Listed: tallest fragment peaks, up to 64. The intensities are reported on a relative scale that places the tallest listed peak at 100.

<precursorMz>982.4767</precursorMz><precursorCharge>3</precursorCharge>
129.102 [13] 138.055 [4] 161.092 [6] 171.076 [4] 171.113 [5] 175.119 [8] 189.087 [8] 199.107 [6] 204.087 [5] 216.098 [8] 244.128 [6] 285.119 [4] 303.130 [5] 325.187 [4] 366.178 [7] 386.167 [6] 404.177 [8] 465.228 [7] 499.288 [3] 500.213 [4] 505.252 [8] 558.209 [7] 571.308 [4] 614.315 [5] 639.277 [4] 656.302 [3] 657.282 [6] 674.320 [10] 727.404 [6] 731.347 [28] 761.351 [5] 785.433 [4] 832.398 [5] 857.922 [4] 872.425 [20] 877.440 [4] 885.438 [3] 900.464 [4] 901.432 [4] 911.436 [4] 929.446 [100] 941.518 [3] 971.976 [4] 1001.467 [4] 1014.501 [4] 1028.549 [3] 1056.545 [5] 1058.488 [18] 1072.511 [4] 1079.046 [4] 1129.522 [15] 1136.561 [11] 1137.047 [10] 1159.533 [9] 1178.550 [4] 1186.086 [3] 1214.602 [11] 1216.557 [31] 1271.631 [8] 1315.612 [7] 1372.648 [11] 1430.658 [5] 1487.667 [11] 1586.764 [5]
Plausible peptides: {"TSNTNGVDTILDKVDGVSAEPTPE[+57.0215]SWR": 0.40}
Labelled peaks:
  161.09 a2
  171.08 b2-H2O
  171.11 int. PT-CO
  175.12 y1
  189.09 b2
  199.11 int. PT
  216.10 int. NT
  244.13 int. DK
  285.12 b3-H2O
  303.13 b3
  366.18 y5++
  386.17 b4-H2O
  404.18 b4
  465.23 y7++
  500.21 b5-H2O
  558.21 b6-NH3
  656.30 b7-H2O
  657.28 b7-NH3
  731.35 y5
  832.40 y6
  857.92 y15++
  911.44 y7-H2O
  929.45 y7
  971.98 y17++
  1058.49 y8
  1079.05 y19++
  1129.52 y9
  1136.56 y20++
  1186.09 y21++
  1214.60 y22++
  1216.56 y10
  1271.63 y23++
  1315.61 y11
  1372.65 y12
  1487.67 y13
  1586.76 y14

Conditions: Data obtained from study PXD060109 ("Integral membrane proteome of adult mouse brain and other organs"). This one is from Mus musculus. Conditions of this sample: genotype: wild type; material: kidney; extract: integral membrane fraction (carbonate-extracted); time: adult. Peptides were generated by digestion with trypsin.